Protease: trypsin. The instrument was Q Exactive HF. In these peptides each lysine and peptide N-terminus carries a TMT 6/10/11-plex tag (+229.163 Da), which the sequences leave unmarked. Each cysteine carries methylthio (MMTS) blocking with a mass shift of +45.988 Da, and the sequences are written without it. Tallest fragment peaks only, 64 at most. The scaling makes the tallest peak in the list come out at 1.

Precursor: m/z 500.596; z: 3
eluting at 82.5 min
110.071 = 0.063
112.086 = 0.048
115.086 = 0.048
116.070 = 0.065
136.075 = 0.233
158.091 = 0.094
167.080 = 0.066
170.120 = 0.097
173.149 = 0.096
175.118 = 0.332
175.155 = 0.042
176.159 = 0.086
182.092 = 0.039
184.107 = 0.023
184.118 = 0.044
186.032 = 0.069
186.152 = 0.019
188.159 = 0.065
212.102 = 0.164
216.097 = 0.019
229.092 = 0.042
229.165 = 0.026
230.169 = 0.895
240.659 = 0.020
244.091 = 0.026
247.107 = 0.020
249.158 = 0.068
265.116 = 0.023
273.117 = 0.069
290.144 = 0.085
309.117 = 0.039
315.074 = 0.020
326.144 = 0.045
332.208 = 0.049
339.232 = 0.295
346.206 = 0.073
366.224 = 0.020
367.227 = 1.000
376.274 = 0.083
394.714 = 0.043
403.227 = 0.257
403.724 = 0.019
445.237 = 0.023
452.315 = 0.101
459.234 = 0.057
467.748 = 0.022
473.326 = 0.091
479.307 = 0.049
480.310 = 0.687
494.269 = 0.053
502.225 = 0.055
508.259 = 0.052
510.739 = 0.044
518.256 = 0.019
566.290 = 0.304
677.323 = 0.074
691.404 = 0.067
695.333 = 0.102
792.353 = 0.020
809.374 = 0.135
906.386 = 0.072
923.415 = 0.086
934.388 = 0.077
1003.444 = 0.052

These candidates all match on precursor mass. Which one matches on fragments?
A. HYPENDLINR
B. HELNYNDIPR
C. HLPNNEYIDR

Candidate C.

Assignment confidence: 0.99
Peak assignments: 367.227 [b1] | 230.169 [cleaved tag] | 480.310 [b2] | 175.118 [y1] | 566.290 [y4] | 339.232 [a1] | 403.227 [y3] | 136.075 [immonium Y] | 212.102 [int. PN] | 809.374 [y6] | 695.333 [y5] | 452.315 [a2] | 158.091 [y1-NH3] | 923.415 [y7] | 290.144 [y2] | 677.323 [y5-H2O] | 346.206 [b4^2+] | 906.386 [y7-NH3] | 273.117 [y2-NH3] | 691.404 [b4] | 110.071 [immonium H] | 459.234 [b6-NH3^2+] | 502.225 [y8-NH3^2+] | 1003.444 [y8-NH3] | 112.086 [immonium R-NH3] | 326.144 [int. PNN] | 184.118 [b1^2+] | 510.739 [y8^2+] | 394.714 [b5-NH3^2+] | 229.092 [int. NN] | 244.091 [int. NE] | 184.107 [int. PN-CO] | 467.748 [b6^2+] | 792.353 [y6-NH3] | 240.659 [b2^2+] | 216.097 [int. NE-CO]